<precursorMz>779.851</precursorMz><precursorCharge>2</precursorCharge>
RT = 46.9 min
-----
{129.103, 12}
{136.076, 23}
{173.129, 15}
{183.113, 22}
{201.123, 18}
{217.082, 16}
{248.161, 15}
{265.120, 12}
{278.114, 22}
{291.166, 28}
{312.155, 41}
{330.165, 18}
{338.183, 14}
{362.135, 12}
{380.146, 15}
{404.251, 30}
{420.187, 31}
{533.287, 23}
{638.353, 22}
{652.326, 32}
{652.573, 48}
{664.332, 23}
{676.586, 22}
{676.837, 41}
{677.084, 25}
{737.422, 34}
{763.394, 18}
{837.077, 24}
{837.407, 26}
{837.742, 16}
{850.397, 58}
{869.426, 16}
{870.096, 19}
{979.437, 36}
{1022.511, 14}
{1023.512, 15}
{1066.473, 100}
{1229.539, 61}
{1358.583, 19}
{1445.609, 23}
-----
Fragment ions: y3 +SGK at 291.17, y4 +L at 404.25, y5 +E at 533.29, y6 +M at 664.33, y8 +AD at 850.40, y9 +E at 979.44, y10 +S at 1066.47, y11 +Y at 1229.54, y12 +E at 1358.58, y13 +S at 1445.61, b2 +IS at 201.12, b3 +E at 330.17, y1-H2O at 129.10, b2-H2O at 183.11, b3-H2O at 312.16, a2 at 173.13, internal-SE at 217.08, internal-SEY-H2O at 362.14, internal-SEY at 380.15, Y immonium at 136.08
Candidate: ISEYSEADMELSGK (near certain)
Calculated mass: 1557.6869 Da | Bond coverage: 10 of 13 | Protein: Zinc finger protein with KRAB and SCAN domains 5 (ZKSCAN5, Q9Y2L8) | Location: 476-489 | Measured neutral mass: 1557.687 Da

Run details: In terms of species, the sample is from Homo sapiens. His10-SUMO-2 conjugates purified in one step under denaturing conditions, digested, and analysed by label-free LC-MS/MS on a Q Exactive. Sample conditions: strain: U2OS; treatment: hydroxyurea; time: 24 h; extract: His10-SUMO-2 conjugate purification (denaturing). Protease for the digest: trypsin. Precursor fragmentation: HCD.